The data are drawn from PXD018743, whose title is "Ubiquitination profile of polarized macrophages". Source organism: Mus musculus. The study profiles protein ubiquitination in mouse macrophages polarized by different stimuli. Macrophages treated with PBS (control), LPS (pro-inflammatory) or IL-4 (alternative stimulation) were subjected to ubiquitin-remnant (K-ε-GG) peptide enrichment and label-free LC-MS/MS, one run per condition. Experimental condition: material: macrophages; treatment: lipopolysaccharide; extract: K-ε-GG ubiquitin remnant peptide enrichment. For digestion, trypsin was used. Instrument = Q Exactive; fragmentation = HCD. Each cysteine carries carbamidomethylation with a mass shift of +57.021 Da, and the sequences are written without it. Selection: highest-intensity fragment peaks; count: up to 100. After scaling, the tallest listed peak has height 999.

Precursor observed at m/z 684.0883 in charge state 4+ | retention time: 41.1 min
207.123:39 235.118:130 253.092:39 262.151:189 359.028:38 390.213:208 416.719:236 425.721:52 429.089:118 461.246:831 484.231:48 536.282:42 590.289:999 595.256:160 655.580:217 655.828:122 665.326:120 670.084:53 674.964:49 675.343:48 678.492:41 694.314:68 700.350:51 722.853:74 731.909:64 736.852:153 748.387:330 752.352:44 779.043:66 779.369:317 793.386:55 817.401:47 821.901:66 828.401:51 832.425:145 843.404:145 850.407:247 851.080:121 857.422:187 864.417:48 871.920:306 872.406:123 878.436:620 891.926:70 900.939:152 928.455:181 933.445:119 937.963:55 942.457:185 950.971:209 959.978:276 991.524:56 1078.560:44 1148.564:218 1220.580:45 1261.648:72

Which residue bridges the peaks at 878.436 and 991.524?
A residue mass of 113.084, that of leucine or isoleucine (L/I), matches the observed gap of 113.088.

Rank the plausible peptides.
ALVDHENVISCPHLGASTK[GG]EAQSR
Confidence: 0.99

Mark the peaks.
- 207.123: PH-CO internal
- 235.118: PH internal
- 253.092: DH internal
- 262.151: y2
- 390.213: y3
- 416.719: y6²⁺
- 461.246: y4
- 536.282: b5
- 590.289: y5
- 665.326: b6
- 736.852: b13²⁺
- 748.387: y13²⁺
- 779.043: y20³⁺
- 779.369: b7
- 793.386: b14²⁺
- 821.901: b15²⁺
- 828.401: y14²⁺
- 832.425: y6
- 850.407: y22³⁺
- 857.422: b16²⁺
- 871.920: y15²⁺
- 878.436: b8
- 891.926: b17-H2O²⁺
- 900.939: b17²⁺
- 928.455: y16²⁺
- 942.457: b18-H2O²⁺
- 991.524: b9
- 1078.560: b10
- 1148.564: y10
- 1220.580: b11-H2O
- 1261.648: y11

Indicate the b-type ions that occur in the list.
b5, b6, b7, b8, b9, b10, b13, b14, b15, b16 and b17.